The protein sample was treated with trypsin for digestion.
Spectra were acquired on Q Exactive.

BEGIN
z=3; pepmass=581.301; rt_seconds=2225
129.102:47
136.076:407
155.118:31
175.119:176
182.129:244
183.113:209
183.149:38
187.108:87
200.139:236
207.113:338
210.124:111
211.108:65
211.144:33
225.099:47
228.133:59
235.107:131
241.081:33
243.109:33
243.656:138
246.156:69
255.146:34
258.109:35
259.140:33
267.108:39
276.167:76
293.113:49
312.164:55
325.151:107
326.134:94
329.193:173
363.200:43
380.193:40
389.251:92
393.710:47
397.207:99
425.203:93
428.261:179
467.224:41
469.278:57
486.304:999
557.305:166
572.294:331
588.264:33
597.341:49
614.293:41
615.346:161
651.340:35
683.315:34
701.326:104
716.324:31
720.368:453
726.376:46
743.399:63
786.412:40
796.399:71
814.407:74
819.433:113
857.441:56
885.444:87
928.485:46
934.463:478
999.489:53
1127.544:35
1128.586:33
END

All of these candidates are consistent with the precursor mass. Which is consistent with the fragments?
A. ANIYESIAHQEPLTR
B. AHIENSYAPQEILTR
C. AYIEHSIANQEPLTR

The answer is C. Matched b and y ions: 9 for A, 3 for B and 16 for C.

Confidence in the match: confident, 99%
Peak labels:
m/z 175.12: y1
m/z 276.17: y2
m/z 389.25: y3
m/z 486.30: y4
m/z 243.66: y4^2+
m/z 615.35: y5
m/z 743.40: y6
m/z 857.44: y7
m/z 928.49: y8
m/z 235.11: b2
m/z 614.29: b5
m/z 701.33: b6
m/z 814.41: b7
m/z 885.44: b8
m/z 999.49: b9
m/z 1127.54: b10
m/z 259.14: y2-NH3
m/z 469.28: y4-NH3
m/z 597.34: y5-H2O
m/z 726.38: y6-NH3
m/z 363.20: y6-H2O^2+
m/z 683.32: b6-H2O
m/z 796.40: b7-H2O
m/z 207.11: a2
m/z 786.41: a7
m/z 183.15: int PL-CO
m/z 211.14: int PL
m/z 225.10: int HS
m/z 243.11: int NQ
m/z 258.11: int QE
m/z 267.11: int EH
m/z 380.19: int IEH
m/z 467.22: int IEHS
m/z 136.08: immonium Y